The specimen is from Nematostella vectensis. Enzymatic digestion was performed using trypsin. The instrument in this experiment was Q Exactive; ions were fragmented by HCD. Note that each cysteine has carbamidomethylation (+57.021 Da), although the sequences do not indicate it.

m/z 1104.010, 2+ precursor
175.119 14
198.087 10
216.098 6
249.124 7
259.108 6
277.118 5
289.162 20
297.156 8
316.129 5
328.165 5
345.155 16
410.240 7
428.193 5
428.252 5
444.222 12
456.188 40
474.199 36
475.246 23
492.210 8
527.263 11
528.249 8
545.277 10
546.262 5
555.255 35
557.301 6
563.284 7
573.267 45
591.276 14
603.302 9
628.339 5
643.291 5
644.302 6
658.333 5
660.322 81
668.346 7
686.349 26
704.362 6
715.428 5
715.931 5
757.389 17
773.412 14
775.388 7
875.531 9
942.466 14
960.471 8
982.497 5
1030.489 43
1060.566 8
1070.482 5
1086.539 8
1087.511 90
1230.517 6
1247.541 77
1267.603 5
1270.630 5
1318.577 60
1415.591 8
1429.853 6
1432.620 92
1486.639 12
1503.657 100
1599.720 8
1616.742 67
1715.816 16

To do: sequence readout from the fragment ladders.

Precursor record: m/z 1104.010 | charge 2+ | neutral mass 2206.005 Da.

y ions in order from the C-terminus, measured from water plus a proton (19.018):
y1 175.119: +156.101 = R
y2 289.162: +114.043 = N
y3 475.246: +186.084 = W
y4 603.302: +128.056 = Q
y5 660.322: +57.020 = G
y6 773.412: +113.090 = L/I
y8 1030.489: +257.077 = possibly C(+57.02) + P (order not shown)
y9 1087.511: +57.022 = G
y10 1247.541: +160.030 = C(+57.02)
y11 1318.577: +71.036 = A
y12 1432.620: +114.043 = N
y13 1503.657: +71.037 = A
y14 1616.742: +113.085 = L/I
y15 1715.816: +99.074 = V
MH+ minus the last y ion: 491.20 = a gap (residues unknown)

b ladder as read from the N-terminus, with a proton (1.007) as the base:
b2 277.118: +276.111 = possibly E + F (order not shown)
b? 492.210: +215.092 = possibly N + T, or Q + S (order not shown)
b? 591.276: +99.066 = V
b? 704.362: +113.086 = L/I
b? 960.471: +256.109 = a gap consistent with Q + Q

So far the sequence reads [gap 276.111][gap 215.092]VLANACG[gap 257.077]LGQWNR, with masses in place of the unread parts. Read L as L or I.

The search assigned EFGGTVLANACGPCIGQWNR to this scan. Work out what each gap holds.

276.111 = EF (calculated 276.111)
215.092 = GGT (calculated 215.091)
257.077 = PC(+57.02) (calculated 257.083)
Peptide mass: 2206.005 Da (calculated).

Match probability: 0.99
Fragment ions: 175.119: y1, 198.087: internal GGT-H2O, 216.098: internal GGT, 249.124: a2, 259.108: b2-H2O, 277.118: b2, 289.162: y2, 316.129: b3-H2O, 428.193: internal GPCI, 474.199: b5-H2O, 475.246: y3, 492.210: b5, 563.284: a6, 573.267: b6-H2O, 591.276: b6, 603.302: y4, 643.291: y5-NH3, 660.322: y5, 686.349: b7-H2O, 704.362: b7, 757.389: b8-H2O, 773.412: y6, 942.466: b10-H2O, 960.471: b10, 1030.489: y8, 1070.482: y9-NH3, 1087.511: y9, 1230.517: y10-NH3, 1247.541: y10, 1318.577: y11, 1415.591: y12-NH3, 1432.620: y12, 1486.639: y13-NH3, 1503.657: y13, 1599.720: y14-NH3, 1616.742: y14, 1715.816: y15